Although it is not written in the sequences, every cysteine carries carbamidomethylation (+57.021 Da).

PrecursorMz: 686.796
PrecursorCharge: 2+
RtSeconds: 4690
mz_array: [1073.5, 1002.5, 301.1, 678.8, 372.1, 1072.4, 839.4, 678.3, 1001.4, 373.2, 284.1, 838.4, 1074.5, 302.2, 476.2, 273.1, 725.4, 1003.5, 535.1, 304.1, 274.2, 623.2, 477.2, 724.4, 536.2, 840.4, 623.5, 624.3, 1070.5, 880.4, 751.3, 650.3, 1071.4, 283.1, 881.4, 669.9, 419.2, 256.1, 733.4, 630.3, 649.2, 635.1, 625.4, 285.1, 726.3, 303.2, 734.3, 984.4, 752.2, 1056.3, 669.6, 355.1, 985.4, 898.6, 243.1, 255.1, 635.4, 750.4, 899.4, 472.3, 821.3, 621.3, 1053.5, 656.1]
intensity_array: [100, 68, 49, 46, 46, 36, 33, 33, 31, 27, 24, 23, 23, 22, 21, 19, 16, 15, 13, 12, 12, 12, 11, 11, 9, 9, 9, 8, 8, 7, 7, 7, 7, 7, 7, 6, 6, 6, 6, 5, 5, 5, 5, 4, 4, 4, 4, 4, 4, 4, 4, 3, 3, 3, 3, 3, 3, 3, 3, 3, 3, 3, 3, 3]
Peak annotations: 273.1 -> a2; 283.1 -> b2-H2O; 284.1 -> b2-NH3; 301.1 -> b2; 304.1 -> y2; 355.1 -> b3-NH3; 372.1 -> b3; 419.2 -> y3; 476.2 -> y4; 535.1 -> b4; 623.2 -> y5; 649.2 -> b5; 724.4 -> y6; 750.4 -> b6; 821.3 -> y7-NH3; 838.4 -> y7; 880.4 -> b7-NH3; 984.4 -> y8-NH3; 1001.4 -> y8; 1072.4 -> y9
Plausible peptides:
1. NWAYNTFGDER	99%
Mods: none; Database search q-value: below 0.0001; Protein match: Acetyl-CoA carboxylase (AB1Y20_014521, A0AB34IBJ9); Location: 105-115; Organism: Prymnesium parvum; Precursor neutral mass: 1371.577 Da

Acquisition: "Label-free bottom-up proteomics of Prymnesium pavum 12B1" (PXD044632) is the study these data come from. Sample: Prymnesium parvum. Conditions of this sample: strain: 12B1; material: lyophilized cell pellet; extract: tryptic peptides (urea/SDS lysate). Protease for the digest: trypsin. Measured on Orbitrap Fusion (CID). Fragment tolerance: 0.5 m/z.